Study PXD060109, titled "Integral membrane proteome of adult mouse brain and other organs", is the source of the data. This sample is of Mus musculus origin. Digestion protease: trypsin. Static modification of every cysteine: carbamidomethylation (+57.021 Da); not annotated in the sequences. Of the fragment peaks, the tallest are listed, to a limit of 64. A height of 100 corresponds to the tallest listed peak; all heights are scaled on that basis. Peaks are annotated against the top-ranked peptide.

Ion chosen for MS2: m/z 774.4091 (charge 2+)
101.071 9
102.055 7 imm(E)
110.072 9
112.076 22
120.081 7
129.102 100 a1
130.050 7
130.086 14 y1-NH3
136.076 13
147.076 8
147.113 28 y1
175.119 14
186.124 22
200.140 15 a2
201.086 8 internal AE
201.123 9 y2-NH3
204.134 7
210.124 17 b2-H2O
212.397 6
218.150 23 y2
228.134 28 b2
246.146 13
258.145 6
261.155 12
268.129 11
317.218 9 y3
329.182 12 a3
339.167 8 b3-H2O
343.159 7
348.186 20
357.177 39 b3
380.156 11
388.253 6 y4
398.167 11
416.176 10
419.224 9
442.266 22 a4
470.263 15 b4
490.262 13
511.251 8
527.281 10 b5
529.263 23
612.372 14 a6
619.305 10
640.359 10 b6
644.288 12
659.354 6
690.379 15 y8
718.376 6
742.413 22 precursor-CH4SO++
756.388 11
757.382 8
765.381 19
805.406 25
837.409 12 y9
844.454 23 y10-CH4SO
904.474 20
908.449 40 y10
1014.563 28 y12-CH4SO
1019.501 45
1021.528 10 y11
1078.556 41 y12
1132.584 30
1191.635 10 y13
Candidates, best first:
1. [Formyl]-KAEIGIAM[Oxidation]GSGTAVAK	45%
2. K[Formyl]AEIGIAM[Oxidation]GSGTAVAK	45%
The doubt is over which residue is modified.